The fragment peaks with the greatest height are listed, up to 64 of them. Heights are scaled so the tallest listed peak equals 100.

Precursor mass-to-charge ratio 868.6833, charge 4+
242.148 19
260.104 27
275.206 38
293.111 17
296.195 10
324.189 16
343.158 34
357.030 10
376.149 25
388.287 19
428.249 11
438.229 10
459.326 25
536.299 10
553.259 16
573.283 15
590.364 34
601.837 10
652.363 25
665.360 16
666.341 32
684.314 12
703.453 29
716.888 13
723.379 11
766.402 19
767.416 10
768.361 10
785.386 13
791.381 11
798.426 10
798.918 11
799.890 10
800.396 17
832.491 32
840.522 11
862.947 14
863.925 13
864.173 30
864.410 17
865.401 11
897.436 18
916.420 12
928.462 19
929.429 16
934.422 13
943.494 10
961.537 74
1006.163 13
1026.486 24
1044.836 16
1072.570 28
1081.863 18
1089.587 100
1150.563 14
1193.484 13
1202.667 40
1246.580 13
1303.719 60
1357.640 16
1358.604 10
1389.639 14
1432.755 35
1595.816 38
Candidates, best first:
- QVLDNLTMEKSDLEMQYETLQEELMALKK selected as M+1 (70%)
- QVLDNLTMEKSDLEMQ[Deamidated]YETLQEELMALKK (15%)
Deamidation and a 13C precursor both add about 1 Da.
Protein's organism: Homo sapiens
Neutral mass: 3470.704 Da (M+1 peak)
Assigned peaks for the leading candidate: 242.148 internal LQ, 260.104 internal MQ, 275.206 y2, 293.111 internal YE, 324.189 b3-NH3, 343.158 internal LDN, 388.287 y3, 438.229 b4-H2O, 459.326 y4, 536.299 y9-H2O 2+, 553.259 b5-NH3, 590.364 y5, 601.837 y10 2+, 652.363 y11 2+, 665.360 b6-H2O, 666.341 b6-NH3, 703.453 y6, 716.888 y12 2+, 766.402 b7-H2O, 798.426 y13 2+, 799.890 b14-H2O 2+, 800.396 b14-NH3 2+, 832.491 y7, 863.925 precursor-H2O 4+, 864.173 precursor-NH3 4+, 865.401 b15-H2O 2+, 897.436 b8-H2O, 929.429 b16-H2O 2+, 961.537 y8, 1026.486 b9-H2O, 1072.570 y9-NH3, 1081.863 y27 3+, 1089.587 y9, 1202.667 y10, 1246.580 b21-H2O 2+, 1303.719 y11, 1357.640 b12-NH3, 1432.755 y12, 1595.816 y13

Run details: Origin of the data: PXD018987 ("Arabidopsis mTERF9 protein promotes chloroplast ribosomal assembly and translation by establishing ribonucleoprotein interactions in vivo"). The sample was prepared from Arabidopsis thaliana. Proteins were proteolysed with trypsin. The peptides were measured on Q Exactive.